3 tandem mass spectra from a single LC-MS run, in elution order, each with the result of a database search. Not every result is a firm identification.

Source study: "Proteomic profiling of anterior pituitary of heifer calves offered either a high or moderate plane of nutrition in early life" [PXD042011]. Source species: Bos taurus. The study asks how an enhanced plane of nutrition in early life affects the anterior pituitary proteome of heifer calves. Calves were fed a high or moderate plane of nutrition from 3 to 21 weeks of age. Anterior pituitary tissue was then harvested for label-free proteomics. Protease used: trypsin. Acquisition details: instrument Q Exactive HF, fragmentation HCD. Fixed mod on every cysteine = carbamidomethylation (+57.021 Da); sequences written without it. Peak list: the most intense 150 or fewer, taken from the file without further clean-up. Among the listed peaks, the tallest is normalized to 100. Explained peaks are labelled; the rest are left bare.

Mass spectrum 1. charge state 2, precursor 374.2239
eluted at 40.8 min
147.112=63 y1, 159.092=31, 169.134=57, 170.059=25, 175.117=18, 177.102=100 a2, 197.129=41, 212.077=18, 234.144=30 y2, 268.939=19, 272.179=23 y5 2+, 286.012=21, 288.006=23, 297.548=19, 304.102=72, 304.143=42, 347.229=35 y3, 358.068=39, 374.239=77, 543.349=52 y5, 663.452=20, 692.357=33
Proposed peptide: GFPVLSK
Reliability: 0.75

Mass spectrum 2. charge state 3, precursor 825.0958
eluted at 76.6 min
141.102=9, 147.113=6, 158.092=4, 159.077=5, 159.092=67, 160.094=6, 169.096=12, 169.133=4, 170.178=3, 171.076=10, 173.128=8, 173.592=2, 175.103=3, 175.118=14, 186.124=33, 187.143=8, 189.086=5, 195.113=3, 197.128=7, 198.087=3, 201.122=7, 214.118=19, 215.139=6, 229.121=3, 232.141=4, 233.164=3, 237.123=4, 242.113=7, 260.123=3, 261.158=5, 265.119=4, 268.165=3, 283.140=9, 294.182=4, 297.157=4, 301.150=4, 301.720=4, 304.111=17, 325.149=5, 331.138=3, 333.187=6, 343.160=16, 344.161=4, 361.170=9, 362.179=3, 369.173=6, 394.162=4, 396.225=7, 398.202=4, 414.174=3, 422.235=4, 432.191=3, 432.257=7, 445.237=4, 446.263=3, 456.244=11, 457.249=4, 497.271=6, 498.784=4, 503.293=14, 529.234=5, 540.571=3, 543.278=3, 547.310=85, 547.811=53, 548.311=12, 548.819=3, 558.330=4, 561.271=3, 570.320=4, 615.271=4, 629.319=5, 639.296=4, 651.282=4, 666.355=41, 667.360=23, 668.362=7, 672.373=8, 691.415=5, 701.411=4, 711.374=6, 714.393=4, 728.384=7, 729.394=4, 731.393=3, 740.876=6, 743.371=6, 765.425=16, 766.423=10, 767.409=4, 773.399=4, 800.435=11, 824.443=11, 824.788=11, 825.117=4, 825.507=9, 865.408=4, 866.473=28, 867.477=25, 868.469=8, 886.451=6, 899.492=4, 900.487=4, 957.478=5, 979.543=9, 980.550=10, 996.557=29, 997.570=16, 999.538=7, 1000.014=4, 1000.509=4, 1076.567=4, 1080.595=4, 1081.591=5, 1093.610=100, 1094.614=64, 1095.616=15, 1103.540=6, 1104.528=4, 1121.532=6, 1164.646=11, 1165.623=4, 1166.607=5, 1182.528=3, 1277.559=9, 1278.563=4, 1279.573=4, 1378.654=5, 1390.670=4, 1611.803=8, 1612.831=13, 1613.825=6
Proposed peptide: no confident match
Part of the spectrum fits: STATISGLKPGVDYTITVYAVTGR (3+, m/z 824.11): y1 175.118, b2 189.086, y2 232.141, b3 260.123, y3 333.187, b4 361.170, y4 432.257, y5 503.293, y6 666.355, b8 731.393, y7 765.425, y8 866.473

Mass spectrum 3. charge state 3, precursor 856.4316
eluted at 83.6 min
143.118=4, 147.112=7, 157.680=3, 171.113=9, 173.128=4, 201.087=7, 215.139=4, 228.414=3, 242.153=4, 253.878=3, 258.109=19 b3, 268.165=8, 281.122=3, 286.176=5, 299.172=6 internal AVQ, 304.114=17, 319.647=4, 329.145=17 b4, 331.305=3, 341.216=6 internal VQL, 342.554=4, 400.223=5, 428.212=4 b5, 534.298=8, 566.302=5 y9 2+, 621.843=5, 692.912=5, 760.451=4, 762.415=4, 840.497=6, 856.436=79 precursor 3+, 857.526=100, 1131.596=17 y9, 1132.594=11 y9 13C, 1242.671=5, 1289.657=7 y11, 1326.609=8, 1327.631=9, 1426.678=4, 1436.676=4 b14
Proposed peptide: AGEAVQLQCLAHGTPPLTFQWSR
Reliability: 0.60